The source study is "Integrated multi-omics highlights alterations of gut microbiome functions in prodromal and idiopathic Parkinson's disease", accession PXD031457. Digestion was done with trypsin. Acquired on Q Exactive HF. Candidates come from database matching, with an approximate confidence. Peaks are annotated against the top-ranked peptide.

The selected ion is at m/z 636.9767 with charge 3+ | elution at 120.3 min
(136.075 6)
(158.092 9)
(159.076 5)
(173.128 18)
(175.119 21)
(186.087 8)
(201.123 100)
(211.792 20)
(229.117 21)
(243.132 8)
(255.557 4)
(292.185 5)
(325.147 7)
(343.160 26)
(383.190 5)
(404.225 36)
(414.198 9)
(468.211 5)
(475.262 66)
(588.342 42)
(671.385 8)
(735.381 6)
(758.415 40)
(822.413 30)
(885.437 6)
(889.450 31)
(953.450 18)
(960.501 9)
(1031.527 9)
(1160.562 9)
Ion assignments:
mz,ion
175.119,y1
404.225,y4
475.262,y5
588.342,y6
735.381,y7
822.413,y8
953.450,y9
229.117,b2
343.160,b3
414.198,b4
885.437,b9
158.092,y1-NH3
671.385,y7-CH4SO
758.415,y8-CH4SO
889.450,y9-CH4SO
1031.527,y11-CH4SO
325.147,b3-H2O
468.211,b5-NH3
201.123,a2
159.076,int AS
186.087,int NA
243.132,int LE
Leading candidate: DLNAASLEAAMSM[Oxidation]IAGTAR
Probability correct: 99%
Other candidates: -
Modifications: oxidation on M13
Formula: C77H133N23O29S2
Precursor mass error: +0.1 ppm
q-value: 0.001
Measured neutral mass: 1907.908 Da
Stretches of unproven order: D1-L2, A5-A9, G16-A18